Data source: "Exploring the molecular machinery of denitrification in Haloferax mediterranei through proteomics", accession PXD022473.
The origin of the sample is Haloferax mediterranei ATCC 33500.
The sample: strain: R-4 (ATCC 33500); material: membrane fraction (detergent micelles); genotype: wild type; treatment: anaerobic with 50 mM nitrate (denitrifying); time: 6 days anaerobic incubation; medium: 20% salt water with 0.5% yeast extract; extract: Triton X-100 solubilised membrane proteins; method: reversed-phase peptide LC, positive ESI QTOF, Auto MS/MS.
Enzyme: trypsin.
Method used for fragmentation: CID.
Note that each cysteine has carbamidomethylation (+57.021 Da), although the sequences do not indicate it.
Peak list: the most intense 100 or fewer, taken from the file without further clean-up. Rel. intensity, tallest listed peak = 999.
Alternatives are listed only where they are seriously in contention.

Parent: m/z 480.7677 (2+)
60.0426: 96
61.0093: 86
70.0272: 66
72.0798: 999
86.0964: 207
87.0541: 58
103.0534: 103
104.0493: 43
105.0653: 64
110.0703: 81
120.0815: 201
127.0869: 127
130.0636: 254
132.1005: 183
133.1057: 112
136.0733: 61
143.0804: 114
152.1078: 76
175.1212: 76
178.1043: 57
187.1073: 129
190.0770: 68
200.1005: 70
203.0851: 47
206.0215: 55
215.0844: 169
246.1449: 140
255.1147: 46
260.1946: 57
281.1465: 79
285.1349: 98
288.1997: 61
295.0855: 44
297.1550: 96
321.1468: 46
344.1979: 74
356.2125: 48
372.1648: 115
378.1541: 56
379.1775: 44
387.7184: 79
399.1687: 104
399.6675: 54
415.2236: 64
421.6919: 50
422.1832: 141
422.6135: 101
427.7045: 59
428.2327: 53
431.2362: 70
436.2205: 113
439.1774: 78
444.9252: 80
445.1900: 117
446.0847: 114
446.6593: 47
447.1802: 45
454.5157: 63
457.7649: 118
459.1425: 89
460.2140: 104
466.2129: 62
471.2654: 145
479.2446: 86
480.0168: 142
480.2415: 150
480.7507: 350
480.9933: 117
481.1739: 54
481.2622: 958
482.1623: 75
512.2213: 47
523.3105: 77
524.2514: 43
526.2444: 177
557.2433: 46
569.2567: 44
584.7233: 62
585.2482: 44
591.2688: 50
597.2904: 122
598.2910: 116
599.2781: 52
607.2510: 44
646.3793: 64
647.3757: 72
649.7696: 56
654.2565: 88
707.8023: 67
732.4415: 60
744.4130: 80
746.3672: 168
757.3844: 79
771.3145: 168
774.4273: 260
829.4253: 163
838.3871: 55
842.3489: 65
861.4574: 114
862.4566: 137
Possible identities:
1) VSQRPFGGL, probability 98%
Mods: none
Molecular formula: C43H69N13O12
Monoisotopic mass: 959.5189 Da
Error: +2.1 ppm
Source protein: succinate dehydrogenase (sdhA, I3R8D5)
Organism: Haloferax mediterranei
Stretches of unproven order: P5-F6
What each peak is: imm. V 72.0798 | imm. L/I 86.0964 | imm. F 120.0815 | y_1 132.1005 | b_2 187.1073 | y_3 246.1449 | b_3-H2O 297.1550 | y_7++ 387.7184 | b_8++ 415.2236 | y_8++ 431.2362 | b_4 471.2654 | y_6 646.3793 | y_7-NH3 757.3844 | y_7 774.4273 | b_8 829.4253 | y_8 861.4574